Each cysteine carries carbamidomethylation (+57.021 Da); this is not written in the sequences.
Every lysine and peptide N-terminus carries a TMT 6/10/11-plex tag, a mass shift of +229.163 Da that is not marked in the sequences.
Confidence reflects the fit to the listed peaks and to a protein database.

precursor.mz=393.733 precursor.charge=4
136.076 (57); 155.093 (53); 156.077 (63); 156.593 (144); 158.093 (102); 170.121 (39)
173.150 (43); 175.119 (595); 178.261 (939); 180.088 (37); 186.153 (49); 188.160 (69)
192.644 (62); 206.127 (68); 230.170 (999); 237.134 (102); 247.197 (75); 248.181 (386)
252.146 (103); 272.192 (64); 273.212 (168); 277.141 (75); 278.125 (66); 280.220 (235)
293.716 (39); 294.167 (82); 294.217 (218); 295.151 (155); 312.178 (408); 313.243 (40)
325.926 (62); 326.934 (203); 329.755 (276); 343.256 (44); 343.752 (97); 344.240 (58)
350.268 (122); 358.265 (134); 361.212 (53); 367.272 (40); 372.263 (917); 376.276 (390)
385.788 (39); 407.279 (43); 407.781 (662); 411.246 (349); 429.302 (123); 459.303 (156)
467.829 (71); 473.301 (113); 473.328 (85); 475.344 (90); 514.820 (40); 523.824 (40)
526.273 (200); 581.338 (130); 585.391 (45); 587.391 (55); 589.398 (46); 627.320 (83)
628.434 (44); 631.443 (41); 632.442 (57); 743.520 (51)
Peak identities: 156.593 [y2^2]; 158.093 [y1-17]; 175.119 [y1]; 206.127 [y3^2]; 230.170 [whole tag]; 237.134 [internal VH]; 277.141 [y7^3]; 294.167 [y2-18]; 294.217 [b1^2]; 295.151 [y2-17]; 312.178 [y2]; 343.752 [b2^2]; 372.263 [b3^2]; 407.781 [b4^2]; 411.246 [y3]; 473.301 [b5^2]; 514.820 [b6-18^2]; 523.824 [b6^2]; 526.273 [y4]; 581.338 [b7^2]; 627.320 [y5]; 743.520 [b3]
Proposed sequence: KVGAMTDVHR (99%)
Formula: C62[13C]8H120N18[15N]2O18S; Calculated mass: 1570.9019 Da; Explained intensity: 54%; Bonds covered: 9 of 9; Protein's organism: Cricetulus griseus

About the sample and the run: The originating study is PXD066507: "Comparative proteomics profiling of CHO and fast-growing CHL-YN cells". The sample under study is from Cricetulus griseus. RIPA lysis, DTT/iodoacetamide, SP3 cleanup, on-bead trypsin digestion, TMT10plex labelling, pooling, basic reversed-phase fractionation into 24 fractions; nanoLC C18 90 min gradient, Orbitrap Fusion Lumos, data-dependent top-15 HCD MS2. Experimental condition: tmt channels: CHO-K1-IgG cells, CHL-YN-IgG cells, lung tissue (triplicates); fraction: 12. Proteolysis: trypsin. Which instrument and fragmentation? Orbitrap Fusion Lumos and HCD.